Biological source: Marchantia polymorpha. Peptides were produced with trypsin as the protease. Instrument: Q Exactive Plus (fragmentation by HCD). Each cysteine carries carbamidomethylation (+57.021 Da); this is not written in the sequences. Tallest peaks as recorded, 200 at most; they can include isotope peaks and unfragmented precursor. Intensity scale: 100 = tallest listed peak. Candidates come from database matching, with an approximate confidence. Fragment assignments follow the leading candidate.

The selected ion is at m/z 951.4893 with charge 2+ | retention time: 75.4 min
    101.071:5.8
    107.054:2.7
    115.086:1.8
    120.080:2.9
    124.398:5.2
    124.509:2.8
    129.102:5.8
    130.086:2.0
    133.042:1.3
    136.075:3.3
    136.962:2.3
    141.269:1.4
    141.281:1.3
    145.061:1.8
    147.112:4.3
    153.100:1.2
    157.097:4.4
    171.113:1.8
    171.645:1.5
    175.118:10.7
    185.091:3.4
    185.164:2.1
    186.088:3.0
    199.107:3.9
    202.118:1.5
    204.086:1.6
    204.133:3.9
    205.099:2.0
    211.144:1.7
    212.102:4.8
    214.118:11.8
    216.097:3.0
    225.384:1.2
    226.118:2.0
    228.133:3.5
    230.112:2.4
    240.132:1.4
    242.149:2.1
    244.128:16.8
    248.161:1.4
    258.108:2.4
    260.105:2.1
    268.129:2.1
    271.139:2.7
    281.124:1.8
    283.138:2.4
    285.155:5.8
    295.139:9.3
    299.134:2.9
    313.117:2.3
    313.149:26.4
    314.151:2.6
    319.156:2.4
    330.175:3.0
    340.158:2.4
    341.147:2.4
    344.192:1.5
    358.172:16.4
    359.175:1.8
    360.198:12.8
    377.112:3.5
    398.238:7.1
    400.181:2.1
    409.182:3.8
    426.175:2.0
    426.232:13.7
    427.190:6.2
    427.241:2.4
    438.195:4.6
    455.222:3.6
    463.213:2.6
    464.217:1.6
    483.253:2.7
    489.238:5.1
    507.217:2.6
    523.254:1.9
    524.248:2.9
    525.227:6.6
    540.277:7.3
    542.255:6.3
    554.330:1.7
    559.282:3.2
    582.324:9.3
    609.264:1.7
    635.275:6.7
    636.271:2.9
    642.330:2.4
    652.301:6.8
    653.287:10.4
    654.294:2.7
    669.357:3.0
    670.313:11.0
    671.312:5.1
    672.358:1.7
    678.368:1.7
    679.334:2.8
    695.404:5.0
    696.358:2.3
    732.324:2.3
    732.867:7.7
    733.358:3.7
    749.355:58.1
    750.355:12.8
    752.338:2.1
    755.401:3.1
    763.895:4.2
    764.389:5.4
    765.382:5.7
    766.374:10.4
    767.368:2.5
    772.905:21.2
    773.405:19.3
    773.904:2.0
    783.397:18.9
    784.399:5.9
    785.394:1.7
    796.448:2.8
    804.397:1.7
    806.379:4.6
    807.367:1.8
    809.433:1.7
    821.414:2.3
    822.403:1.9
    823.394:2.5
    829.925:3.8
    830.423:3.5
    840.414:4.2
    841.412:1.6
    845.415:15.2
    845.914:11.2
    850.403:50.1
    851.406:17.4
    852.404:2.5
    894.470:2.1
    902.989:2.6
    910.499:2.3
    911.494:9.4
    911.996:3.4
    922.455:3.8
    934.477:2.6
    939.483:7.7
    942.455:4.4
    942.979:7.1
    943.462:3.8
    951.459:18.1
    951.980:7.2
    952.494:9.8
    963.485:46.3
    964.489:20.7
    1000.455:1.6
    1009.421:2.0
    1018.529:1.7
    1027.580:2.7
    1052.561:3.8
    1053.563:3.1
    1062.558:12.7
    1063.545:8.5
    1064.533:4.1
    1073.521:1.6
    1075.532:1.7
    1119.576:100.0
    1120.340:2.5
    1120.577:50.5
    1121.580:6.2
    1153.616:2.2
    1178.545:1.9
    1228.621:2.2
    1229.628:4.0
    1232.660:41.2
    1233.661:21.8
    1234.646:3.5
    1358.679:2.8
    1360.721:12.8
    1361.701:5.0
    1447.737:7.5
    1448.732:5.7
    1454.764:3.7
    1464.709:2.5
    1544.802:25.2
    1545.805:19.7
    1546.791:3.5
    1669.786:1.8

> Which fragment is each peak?
175.118: y1; 360.198: y3; 489.238: y4; 652.301: y5; 749.355: y6; 850.403: y7; 963.485: y8; 1062.558: y9; 1119.576: y10; 1232.660: y11; 1360.721: y12; 1447.737: y13; 1544.802: y14; 772.905: y14 2+; 829.925: y15 2+; 145.061: b2; 244.128: b3; 358.172: b4; 455.222: b5; 542.255: b6; 670.313: b7; 783.397: b8; 840.414: b9; 939.483: b10; 1052.561: b11; 1153.616: b12; 635.275: y5-NH3; 732.324: y6-NH3; 763.895: y14-H2O 2+; 764.389: y14-NH3 2+; 821.414: y15-NH3 2+; 226.118: b3-H2O; 340.158: b4-H2O; 341.147: b4-NH3; 438.195: b5-NH3; 524.248: b6-H2O; 525.227: b6-NH3; 653.287: b7-NH3; 765.382: b8-H2O; 766.374: b8-NH3; 822.403: b9-H2O; 823.394: b9-NH3; 922.455: b10-NH3; 330.175: a4; 755.401: a8; 911.494: a10; 942.979: precursor-NH3 2+; 129.102: internal GV-CO; 157.097: internal GV; 171.113: internal IG; 185.091: internal PS; 186.088: internal GQ; 199.107: internal TP; 212.102: internal NP; 214.118: internal VN; 216.097: internal SQ; 242.149: internal QI; 271.139: internal GVN; 281.124: internal NPS-H2O; 295.139: internal PSQ-H2O; 299.134: internal NPS; 313.149: internal PSQ; 398.238: internal QIGV; 426.232: internal PSQI; 427.190: internal NPSQ; 483.253: internal PSQIG; 582.324: internal PSQIGV; 101.071: imm Q; 136.075: imm Y; 314.151: internal PSQ isotope; 359.175: b4 isotope; 654.294: b7-NH3 isotope; 671.312: b7 isotope; 750.355: y6 isotope; 773.405: y14 2+ isotope; 773.904: y14 2+ 2nd isotope; 784.399: b8 isotope; 830.423: y15 2+ isotope; 841.412: b9 isotope; 851.406: y7 isotope; 852.404: y7 2nd isotope; 964.489: y8 isotope; 1053.563: b11 isotope; 1120.577: y10 isotope; 1121.580: y10 2nd isotope; 1233.661: y11 isotope; 1448.732: y13 isotope; 1545.805: y14 isotope

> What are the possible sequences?
SGVNPSQIGVITPYEGQR
Est. probability: 0.99
Close rivals: none in contention

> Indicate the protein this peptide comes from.
Helicase ATP-binding domain-containing protein (Mp_1g01200, A0AAF6AK87), residues 789 to 806 (shared; other genes: 1).

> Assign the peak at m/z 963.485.
The annotation at m/z 963.485 is y8, which stands for the last 8 residues (ITPYEGQR), charge 1+.

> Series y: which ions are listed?
y1, y3, y4, y5, y6, y7, y8, y9, y10, y11, y12, y13, y14 and y15.